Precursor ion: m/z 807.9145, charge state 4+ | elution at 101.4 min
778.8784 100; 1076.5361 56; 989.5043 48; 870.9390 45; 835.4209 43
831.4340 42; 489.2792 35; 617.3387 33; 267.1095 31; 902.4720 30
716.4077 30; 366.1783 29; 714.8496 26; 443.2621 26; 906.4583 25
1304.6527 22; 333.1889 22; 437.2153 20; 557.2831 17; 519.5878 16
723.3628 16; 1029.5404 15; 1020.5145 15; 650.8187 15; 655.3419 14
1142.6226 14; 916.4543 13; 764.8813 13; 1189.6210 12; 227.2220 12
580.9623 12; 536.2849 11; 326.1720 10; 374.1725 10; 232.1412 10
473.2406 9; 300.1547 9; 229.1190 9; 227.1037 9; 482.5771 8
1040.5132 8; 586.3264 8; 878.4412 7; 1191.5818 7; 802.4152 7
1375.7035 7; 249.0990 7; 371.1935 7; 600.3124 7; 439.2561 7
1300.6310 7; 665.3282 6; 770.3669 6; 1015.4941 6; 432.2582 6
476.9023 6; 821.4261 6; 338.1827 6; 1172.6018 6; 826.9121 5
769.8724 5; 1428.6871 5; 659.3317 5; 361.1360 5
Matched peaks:
* 232.1412 = y_2
* 333.1889 = y_3
* 432.2582 = y_4
* 489.2792 = y_5
* 617.3387 = y_6
* 716.4077 = y_7
* 831.4340 = y_8
* 902.4720 = y_9
* 989.5043 = y_10
* 1076.5361 = y_11
* 1189.6210 = y_12
* 1304.6527 = y_13
* 267.1095 = b_2
* 366.1783 = b_3
* 437.2153 = b_4
* 536.2849 = b_5
* 665.3282 = b_6
* 878.4412 = b_8
* 1015.4941 = b_9
* 1300.6310 = b_12
* 650.8187 = b_12++
* 1428.6871 = b_13
* 714.8496 = b_13++
* 476.9023 = b_13+++
* 778.8784 = b_14++
* 519.5878 = b_14+++
* 835.4209 = b_15++
* 557.2831 = b_15+++
* 870.9390 = b_16++
* 580.9623 = b_16+++
* 906.4583 = b_17++
* 1020.5145 = b_19++
* 600.3124 = y_6-NH3
* 1172.6018 = y_12-NH3
* 249.0990 = b_2-H2O
* 769.8724 = b_14-H2O++
* 770.3669 = b_14-NH3++
* 826.9121 = b_15-NH3++
* 338.1827 = a_3
* 229.1190 = int. VE
* 300.1547 = int. AVE
* 361.1360 = int. SSAD
* 371.1935 = int. AALD
Likeliest peptide: (+42.01)-SHVAVENVHGLDQQLAALDLSSADVQGVTGR
Estimated confidence: almost certain, 99%
Alternative assignments: n/a
PTMs: acetylation on the N-terminus
Elemental formula: C136H222N42O49
Calculated monoisotopic mass: 3227.6171 Da
Share of listed intensity explained: 79%
Bond coverage: 25 of 30
Protein match: RNA helicase (ddx3xb, A0A8M2BG36)
Organism: Danio rerio
Observed mass: 3227.629 Da

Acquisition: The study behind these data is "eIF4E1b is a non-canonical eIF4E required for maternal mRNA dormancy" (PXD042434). Organism(s): Danio rerio. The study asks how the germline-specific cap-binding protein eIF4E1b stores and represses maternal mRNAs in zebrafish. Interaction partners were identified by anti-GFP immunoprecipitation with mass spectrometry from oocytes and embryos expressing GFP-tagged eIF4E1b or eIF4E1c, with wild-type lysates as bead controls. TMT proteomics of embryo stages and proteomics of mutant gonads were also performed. Enzyme: trypsin. Spectra were acquired by HCD fragmentation.